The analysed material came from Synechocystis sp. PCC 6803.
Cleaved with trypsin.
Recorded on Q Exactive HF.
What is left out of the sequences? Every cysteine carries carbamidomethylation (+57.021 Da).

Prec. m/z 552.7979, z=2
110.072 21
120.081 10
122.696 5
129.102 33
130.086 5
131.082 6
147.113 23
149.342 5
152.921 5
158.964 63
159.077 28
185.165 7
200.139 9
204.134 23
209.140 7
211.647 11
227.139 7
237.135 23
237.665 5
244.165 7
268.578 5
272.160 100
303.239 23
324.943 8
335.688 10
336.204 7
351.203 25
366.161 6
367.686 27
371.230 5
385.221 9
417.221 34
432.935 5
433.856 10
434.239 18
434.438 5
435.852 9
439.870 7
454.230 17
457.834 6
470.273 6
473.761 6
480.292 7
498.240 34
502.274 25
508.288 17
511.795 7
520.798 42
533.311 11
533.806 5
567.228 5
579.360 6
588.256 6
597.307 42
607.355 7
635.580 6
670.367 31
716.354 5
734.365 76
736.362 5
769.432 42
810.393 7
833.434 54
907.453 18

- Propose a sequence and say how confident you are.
  TGIVHVM[Oxidation]FGK, 99%

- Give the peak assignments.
  110.072 imm H; 120.081 imm F; 129.102 y1-H2O; 130.086 y1-NH3; 131.082 a2; 147.113 y1; 159.077 b2; 204.134 y2; 209.140 int VH-CO; 237.135 int VH; 244.165 a3; 272.160 b3; 335.688 y6-CH4SO^2; 336.204 int VHV; 351.203 y3; 367.686 y6^2; 371.230 b4; 385.221 y7-CH4SO^2; 417.221 y7^2; 434.239 y4-CH4SO; 470.273 y9-CH4SO^2; 473.761 y8^2; 480.292 a5; 498.240 y4; 502.274 y9^2; 508.288 b5; 520.798 parent-CH4SO^2; 533.311 y5-CH4SO; 579.360 a6; 597.307 y5; 607.355 b6; 670.367 y6-CH4SO; 734.365 y6; 769.432 y7-CH4SO; 833.434 y7

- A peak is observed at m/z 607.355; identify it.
  For m/z 607.355, the assignment is b6: the first 6 residues (TGIVHV), charge 1+.

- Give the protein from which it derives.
  Large ribosomal subunit protein uL1 (rplA, P36236), residues 169 to 178.